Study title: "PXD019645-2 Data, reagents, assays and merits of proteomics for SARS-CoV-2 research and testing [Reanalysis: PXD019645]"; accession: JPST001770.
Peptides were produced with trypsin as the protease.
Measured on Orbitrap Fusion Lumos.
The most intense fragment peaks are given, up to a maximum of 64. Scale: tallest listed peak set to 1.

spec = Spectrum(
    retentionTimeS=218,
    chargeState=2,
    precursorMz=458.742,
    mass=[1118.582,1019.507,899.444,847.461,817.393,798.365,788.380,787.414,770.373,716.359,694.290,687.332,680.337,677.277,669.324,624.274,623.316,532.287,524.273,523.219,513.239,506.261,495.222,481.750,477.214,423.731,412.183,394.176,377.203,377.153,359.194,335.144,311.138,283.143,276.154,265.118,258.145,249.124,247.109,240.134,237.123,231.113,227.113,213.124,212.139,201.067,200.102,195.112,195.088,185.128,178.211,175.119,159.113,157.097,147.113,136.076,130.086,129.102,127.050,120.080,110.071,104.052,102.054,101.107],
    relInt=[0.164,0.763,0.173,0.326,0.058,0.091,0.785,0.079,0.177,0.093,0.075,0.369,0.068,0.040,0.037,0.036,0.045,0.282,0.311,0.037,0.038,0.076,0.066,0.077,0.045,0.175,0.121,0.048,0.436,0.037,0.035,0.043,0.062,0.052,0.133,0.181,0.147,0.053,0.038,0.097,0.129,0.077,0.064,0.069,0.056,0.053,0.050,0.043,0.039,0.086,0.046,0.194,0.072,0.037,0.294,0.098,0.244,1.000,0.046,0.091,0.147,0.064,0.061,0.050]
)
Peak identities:
a1 101.107
immonium E 102.054
immonium F 120.080
y1-H2O 129.102
y1-NH3 130.086
immonium Y 136.076
y1 147.113
b2-H2O 212.139
b2-NH3 213.124
y2-H2O 258.145
y2 276.154
y3-H2O 359.194
y3 377.203
internal TYF-H2O 394.176
internal TYF 412.183
y4-H2O 506.261
y4 524.273
b5-H2O 623.316
y5-H2O 669.324
y5 687.332
b6 770.373
y6 788.380
Proposed peptide: KTYFTEK
Posterior probability: 99%
Modified residues: none
Formula: C43H65N9O13
Matched intensity: 52%
Stretches of unproven order: none